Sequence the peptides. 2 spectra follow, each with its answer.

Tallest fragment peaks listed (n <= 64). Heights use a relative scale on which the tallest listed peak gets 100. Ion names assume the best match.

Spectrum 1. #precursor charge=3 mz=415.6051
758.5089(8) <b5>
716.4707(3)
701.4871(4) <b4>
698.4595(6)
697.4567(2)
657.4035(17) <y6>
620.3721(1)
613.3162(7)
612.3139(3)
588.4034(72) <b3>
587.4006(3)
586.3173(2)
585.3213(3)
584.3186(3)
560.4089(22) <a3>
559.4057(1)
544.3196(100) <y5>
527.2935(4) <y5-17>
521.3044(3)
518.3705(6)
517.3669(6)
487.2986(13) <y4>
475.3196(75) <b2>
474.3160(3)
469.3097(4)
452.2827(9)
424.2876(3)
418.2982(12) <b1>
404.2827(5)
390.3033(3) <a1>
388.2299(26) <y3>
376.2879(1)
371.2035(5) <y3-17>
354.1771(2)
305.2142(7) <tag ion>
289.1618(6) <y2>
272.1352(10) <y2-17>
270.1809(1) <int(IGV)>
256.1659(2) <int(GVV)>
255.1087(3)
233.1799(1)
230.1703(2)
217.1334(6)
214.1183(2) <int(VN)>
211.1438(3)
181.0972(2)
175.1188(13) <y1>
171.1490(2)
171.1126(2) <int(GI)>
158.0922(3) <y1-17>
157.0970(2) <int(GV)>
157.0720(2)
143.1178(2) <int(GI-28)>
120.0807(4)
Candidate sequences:
1) [+304.2071]-LGIIGVVNR | high, 99%
Chemical formula: C50[13C]7H102N14[15N]2O14 | Calculated mass: 1243.7937 Da

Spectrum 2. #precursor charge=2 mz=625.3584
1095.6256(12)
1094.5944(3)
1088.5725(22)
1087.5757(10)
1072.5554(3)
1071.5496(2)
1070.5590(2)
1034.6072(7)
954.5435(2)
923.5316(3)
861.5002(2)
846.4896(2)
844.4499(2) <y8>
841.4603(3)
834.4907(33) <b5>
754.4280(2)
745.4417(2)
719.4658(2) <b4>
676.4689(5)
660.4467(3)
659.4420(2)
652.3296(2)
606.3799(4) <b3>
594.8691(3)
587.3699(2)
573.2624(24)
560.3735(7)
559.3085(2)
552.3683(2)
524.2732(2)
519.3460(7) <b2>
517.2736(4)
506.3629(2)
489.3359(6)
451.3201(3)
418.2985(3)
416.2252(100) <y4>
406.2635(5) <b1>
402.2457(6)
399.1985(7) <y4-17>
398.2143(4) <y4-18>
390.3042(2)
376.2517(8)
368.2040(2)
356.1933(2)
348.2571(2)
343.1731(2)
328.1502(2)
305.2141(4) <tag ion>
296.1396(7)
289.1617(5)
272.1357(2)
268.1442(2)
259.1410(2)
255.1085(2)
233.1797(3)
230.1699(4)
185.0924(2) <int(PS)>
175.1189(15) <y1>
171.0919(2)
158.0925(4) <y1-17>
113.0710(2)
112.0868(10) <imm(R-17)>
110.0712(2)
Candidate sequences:
1) [+304.2071]-TLSLDPSGR | fairly high, 95%
Chemical formula: C47[13C]7H93N13[15N]2O18 | Calculated mass: 1248.6999 Da

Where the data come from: The sample is from Mus musculus. Protease for the digest: trypsin. Peptide fragmentation: HCD.